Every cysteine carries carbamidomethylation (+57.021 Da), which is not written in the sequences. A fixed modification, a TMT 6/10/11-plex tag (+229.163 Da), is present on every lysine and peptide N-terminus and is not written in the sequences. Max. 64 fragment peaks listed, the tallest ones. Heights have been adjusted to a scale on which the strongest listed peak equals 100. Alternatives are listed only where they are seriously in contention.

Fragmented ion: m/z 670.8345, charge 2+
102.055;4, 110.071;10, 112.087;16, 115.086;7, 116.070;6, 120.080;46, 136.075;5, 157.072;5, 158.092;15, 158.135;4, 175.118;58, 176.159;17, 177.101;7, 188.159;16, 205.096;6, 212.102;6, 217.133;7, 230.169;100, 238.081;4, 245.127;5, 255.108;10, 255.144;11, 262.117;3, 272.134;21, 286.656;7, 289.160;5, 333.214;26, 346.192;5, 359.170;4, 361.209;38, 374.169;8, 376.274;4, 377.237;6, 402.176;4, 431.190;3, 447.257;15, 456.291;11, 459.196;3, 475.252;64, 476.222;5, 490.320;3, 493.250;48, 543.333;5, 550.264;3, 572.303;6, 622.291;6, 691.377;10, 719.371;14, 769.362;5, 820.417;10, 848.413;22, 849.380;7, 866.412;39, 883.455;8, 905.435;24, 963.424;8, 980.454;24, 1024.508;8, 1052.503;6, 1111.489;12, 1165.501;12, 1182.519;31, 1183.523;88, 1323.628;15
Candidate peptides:
1) MNPFEGFNR (0.99)
Cleavages seen: 8 of 8
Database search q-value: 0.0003
Protein match: B30.2/SPRY domain-containing protein (NEMVEDRAFT_v1g130825, A7ST89)
Location: 314-322
Measured neutral mass: 1339.654 Da
Fragment matches:
  230.169 tag ion
  475.252 b2
  175.118 y1
  493.250 y4
  120.080 imm F
  866.412 y7
  361.209 b1
  333.214 a1
  905.435 b6
  980.454 y8
  848.413 b5
  272.134 y2-NH3
  112.087 imm R-NH3
  447.257 a2
  158.092 y1-NH3
  719.371 b4
  820.417 a5
  691.377 a4
  963.424 y8-NH3
  374.169 int. PFE
  1024.508 a7
  177.101 int. GF-CO
  217.133 int. PF-CO
  849.380 y7-NH3
  1052.503 b7
  212.102 int. NP
  572.303 b3
  622.291 y5
  205.096 int. GF
  769.362 y6
  476.222 y4-NH3
  245.127 int. PF
  289.160 y2
  102.055 imm E
  359.170 int. NPF
  431.190 int. PFEG
  262.117 int. FN

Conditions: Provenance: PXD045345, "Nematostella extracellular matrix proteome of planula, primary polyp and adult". Sample: Nematostella vectensis. The sample: material: decellularized mesoglea (extracellular matrix). Peptides were generated by digestion with trypsin. Instrument: Q Exactive.